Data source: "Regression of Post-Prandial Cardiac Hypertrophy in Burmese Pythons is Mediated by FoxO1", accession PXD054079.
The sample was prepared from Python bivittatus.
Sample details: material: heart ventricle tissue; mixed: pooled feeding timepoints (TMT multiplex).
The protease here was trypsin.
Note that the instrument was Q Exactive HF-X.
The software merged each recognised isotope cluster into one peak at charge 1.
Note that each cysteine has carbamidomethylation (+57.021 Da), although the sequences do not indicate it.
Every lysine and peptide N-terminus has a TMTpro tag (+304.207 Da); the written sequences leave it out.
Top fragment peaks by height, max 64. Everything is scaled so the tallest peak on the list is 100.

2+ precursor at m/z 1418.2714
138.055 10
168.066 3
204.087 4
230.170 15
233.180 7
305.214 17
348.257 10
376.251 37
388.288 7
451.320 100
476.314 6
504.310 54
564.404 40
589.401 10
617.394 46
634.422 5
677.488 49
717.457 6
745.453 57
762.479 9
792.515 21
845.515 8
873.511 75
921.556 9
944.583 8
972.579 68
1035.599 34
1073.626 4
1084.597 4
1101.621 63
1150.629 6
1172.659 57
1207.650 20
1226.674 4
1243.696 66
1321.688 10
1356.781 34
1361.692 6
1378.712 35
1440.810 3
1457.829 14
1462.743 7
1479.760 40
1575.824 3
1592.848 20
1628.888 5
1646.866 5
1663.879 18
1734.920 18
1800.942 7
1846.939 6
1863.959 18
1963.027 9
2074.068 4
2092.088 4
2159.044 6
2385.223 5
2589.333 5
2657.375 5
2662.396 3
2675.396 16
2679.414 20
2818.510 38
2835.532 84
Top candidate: AQLQQVEAALTGNGDNEDLLK
Reliability: secure
Runners-up: -
PTMs: only the fixed ones
Chemical formula: C109[13C]14H205N29[15N]4O42
Backbone bonds with an ion: 20 of 20
From protein: Survival of motor neuron-related-splicing factor 30 (SMNDC1, A0A9F2WFT7)
Residues the ladder does not order: none
Fragment assignments:
305.21,whole tag
348.26,a1
376.25,b1
451.32,y1
476.31,a2
504.31,b2
564.40,y2
589.40,a3
617.39,b3
677.49,y3
717.46,a4
745.45,b4
792.52,y4
845.52,a5
873.51,b5
921.56,y5
944.58,a6
972.58,b6
1035.60,y6
1073.63,a7
1084.60,b7-NH3
1101.62,b7
1150.63,y7
1172.66,b8
1207.65,y8
1226.67,b9-NH3
1243.70,b9
1321.69,y9
1356.78,b10
1361.69,y10-NH3
1378.71,y10
1440.81,b11-NH3
1457.83,b11
1462.74,y11-NH3
1479.76,y11
1575.82,y12-NH3
1592.85,y12
1628.89,b13
1646.87,y13-NH3
1663.88,y13
1734.92,y14
1800.94,b15
1846.94,y15-NH3
1863.96,y15
1963.03,y16
2074.07,y17-NH3
2159.04,b18
2385.22,b20
2835.53,precursor